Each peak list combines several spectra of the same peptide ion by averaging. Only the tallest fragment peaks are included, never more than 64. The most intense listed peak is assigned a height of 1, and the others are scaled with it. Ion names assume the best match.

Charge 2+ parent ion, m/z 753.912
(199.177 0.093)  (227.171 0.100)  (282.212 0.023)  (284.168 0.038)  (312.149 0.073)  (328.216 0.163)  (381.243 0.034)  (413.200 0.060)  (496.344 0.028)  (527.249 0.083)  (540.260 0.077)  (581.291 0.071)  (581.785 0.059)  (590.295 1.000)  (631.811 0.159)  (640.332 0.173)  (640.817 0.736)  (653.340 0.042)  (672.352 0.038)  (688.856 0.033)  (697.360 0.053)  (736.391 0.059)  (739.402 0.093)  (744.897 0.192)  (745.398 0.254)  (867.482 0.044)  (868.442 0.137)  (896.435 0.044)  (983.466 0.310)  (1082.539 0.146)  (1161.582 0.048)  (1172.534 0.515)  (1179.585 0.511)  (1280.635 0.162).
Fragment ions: y2 284.168; y4 527.249; y5 640.332; y6 739.402; y7 868.442; y8 983.466; y9 1082.539; y10 1179.585; y10^2+ 590.295; y11 1280.635; y11^2+ 640.817; y12^2+ 697.360; b2 227.171; b3 328.216; b8 867.482; y10-H2O 1161.582; y10-H2O^2+ 581.291; y10-NH3^2+ 581.785; y11-H2O^2+ 631.811; y12-NH3^2+ 688.856; a2 199.177; precursor-H2O^2+ 744.897; precursor-NH3^2+ 745.398; internal-PVD 312.149; internal-TPVD 413.200; internal-PVDEV 540.260; internal-PVDEVL 653.340
Putative IDs:
* LLTPVDEVLNEHK 0.99
Chemical formula: C67H111N17O22 | Monoisotopic mass: 1505.8090 Da | Explained intensity: 87% | Bond coverage: 10 of 12 | Residues the ladder does not order: N10-E11, H12-K13

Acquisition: Sample origin: Zea mays. These are CID spectra.